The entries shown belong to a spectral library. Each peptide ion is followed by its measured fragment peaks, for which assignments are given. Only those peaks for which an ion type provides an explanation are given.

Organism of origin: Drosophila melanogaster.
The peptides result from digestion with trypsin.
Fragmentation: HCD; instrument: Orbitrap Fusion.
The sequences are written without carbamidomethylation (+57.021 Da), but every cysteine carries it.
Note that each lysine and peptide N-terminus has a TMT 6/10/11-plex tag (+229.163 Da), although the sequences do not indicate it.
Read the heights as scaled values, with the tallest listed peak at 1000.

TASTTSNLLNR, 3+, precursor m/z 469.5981
(716.406 98) y6
(699.375 80) y6-NH3
(590.334 98) b4
(572.326 93) b4-H2O
(489.284 158) b3
(471.274 118) b3-H2O
(402.246 242) y3
(331.218 238) b1
(289.161 100) y2
(230.170 1000) intact tag
(175.119 981) y1
(158.092 178) y1-NH3
(112.087 90) imm R-NH3
Assignment confidence: high, 99%

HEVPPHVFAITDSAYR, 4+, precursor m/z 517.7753
(1043.514 50) y9
(712.325 241) y6
(692.392 49) b4
(649.345 63) internal PPHVFA
(622.844 89) b9++ isotope
(622.342 72) b9++
(611.278 343) y5
(595.340 1000) b3
(587.327 107) b8++ isotope
(586.824 102) b8++
(578.307 41) internal PPHVF
(567.346 45) a3
(513.290 263) b7++
(496.273 240) b2
(496.251 423) y4
(468.276 67) a2
(463.756 827) b6++
(431.240 50) internal VPPH
(409.219 133) y3
(395.227 57) b5++
(392.193 43) y3-NH3
(367.229 176) b1
(346.700 583) b4++
(342.529 67) b7+++
(339.234 58) a1
(338.182 175) y2
(332.171 72) internal PPH
(321.155 166) y2-NH3
(309.507 83) b6+++
(298.174 256) b3++
(248.639 114) b2++
(235.119 151) internal PH
(230.170 222) intact tag
(207.124 81) internal PH-CO
(175.119 295) y1
(158.092 84) y1-NH3
(136.076 353) imm Y
(120.081 254) imm F
(110.071 527) imm H
Assignment confidence: high, 99%

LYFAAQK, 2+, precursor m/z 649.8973
(956.538 171) y6
(923.515 73) b6
(795.460 100) b5
(793.474 165) y5
(724.423 158) b4
(696.425 35) a4
(653.386 146) b3
(646.409 150) y4
(625.391 82) a3
(575.371 159) y3
(506.317 177) b2
(504.333 92) y2
(478.322 58) a2
(376.275 184) y1
(343.254 251) b1
(315.259 212) a1
(230.170 1000) intact tag
(136.076 92) imm Y
(120.081 59) imm F
Assignment confidence: high, 99%

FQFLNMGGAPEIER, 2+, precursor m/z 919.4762
(1461.714 173) y13
(1444.692 61) y13-NH3
(1333.654 216) y12
(1195.612 136) b9
(1186.586 201) y11
(1167.617 81) a9
(1124.574 177) b8
(1073.502 214) y10
(1067.552 68) b7
(1056.480 79) y10-NH3
(1010.534 88) b6
(959.460 110) y9
(910.961 75) prec-NH3++
(879.493 271) b5
(828.420 201) y8
(765.449 186) b4
(737.456 53) a4
(714.375 46) y6
(652.365 291) b3
(643.340 149) y5
(626.314 156) y5-NH3
(624.371 201) a3
(505.297 418) b2
(477.302 131) a2
(469.228 49) internal PEIE
(417.245 130) y3
(377.238 352) b1
(349.243 224) a1
(340.187 89) internal PEI
(304.161 52) y2
(287.134 50) y2-NH3
(243.133 47) internal EI
(230.170 1000) intact tag
(227.102 245) internal PE
(199.107 68) internal PE-CO
(175.119 439) y1
(158.092 51) y1-NH3
(120.081 51) imm F
Assignment confidence: high, 99%